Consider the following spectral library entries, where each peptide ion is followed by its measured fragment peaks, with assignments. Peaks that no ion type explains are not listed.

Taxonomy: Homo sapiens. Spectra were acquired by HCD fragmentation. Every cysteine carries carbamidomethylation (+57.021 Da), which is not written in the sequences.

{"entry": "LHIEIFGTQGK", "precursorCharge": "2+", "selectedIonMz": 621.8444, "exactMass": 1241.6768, "masses": [101.071, 102.055, 110.071, 120.080, 129.102, 130.086, 147.112, 186.123, 204.134, 223.155, 233.164, 251.149, 261.158, 332.192, 364.233, 490.259, 493.280, 565.302, 637.325, 750.410, 861.438, 879.457, 992.537], "heights": [6, 7, 28, 29, 26, 8, 14, 6, 15, 18, 6, 100, 8, 5, 26, 12, 10, 27, 14, 11, 5, 26, 48], "label": ["imm Q", "imm E", "imm H", "imm F", "y1-H2O+", "y1-NH3+", "y1+", "y2-H2O+", "y2+", "a2+", "internal IF-CO", "b2+", "internal IF", "y3+", "b3+", "y5+", "b4+", "y10++", "y6+", "y7+", "y8-H2O+", "y8+", "y9+"]}
ID confidence: 0.99

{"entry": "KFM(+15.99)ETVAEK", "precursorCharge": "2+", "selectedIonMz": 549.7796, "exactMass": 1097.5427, "masses": [120.081, 129.103, 130.087, 147.113, 258.145, 276.155, 347.194, 412.201, 446.266, 517.782, 540.775, 541.269, 547.310, 676.357, 752.364, 759.391, 823.393, 906.461, 952.439, 970.463], "heights": [4, 100, 25, 43, 22, 5, 18, 3, 5, 41, 5, 25, 6, 14, 5, 34, 31, 35, 6, 35], "label": ["imm F", "y1-H2O+", "y1-NH3+", "y1+", "y2-H2O+", "y2+", "y3+", "b7++", "y4+", "prec-CH4SO++", "prec-H2O++", "prec-NH3++", "y5+", "y6+", "b6+", "y7-CH4SO+", "b7+", "y8-CH4SO+", "b8+", "y8+"]}
ID confidence: 0.99